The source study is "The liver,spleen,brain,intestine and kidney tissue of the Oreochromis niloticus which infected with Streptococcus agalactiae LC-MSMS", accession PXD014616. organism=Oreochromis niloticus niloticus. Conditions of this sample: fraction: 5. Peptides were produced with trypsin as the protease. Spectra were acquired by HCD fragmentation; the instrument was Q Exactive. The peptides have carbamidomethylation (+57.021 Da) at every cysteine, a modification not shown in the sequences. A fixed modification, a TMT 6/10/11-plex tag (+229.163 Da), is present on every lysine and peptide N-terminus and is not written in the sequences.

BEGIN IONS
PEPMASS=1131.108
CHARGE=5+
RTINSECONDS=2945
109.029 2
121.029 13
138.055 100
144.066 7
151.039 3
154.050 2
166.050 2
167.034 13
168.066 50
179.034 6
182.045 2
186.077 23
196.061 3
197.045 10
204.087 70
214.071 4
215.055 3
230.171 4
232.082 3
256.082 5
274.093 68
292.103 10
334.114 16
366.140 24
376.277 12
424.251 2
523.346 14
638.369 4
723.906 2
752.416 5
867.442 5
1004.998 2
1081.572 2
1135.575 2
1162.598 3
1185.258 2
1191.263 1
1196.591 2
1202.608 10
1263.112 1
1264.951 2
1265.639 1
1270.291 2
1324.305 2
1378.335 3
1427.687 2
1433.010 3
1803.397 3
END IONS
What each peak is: y1 +K (376.277), y2 +F (523.346), y3 +D (638.369), y4 +N (752.416), y5 +D (867.442), y7 +TI (1081.572), b2 +GH (424.251), b8 2+ (723.906), oxonium HexNAc fragment (138.055), oxonium HexNAc fragment (144.066), oxonium HexNAc-2H2O (168.066), oxonium HexNAc-H2O (186.077), oxonium HexNAc (204.087), oxonium NeuAc-H2O (274.093), oxonium NeuAc (292.103), oxonium HexHexNAc (366.140), Y1 3+ (1202.608), Y2 3+ (1270.291), Y3 3+ (1324.305), Y4 3+ (1378.335), Y1 2+ (1803.397), cleaved tag (230.171)
Candidate: GHHYLHKDENDTLTSDTIDNDFK plus an N-glycan near 2247 Da; its composition is open, taking the precursor as the M+2 isotope peak (0.90)
Observed mass: 5650.504 Da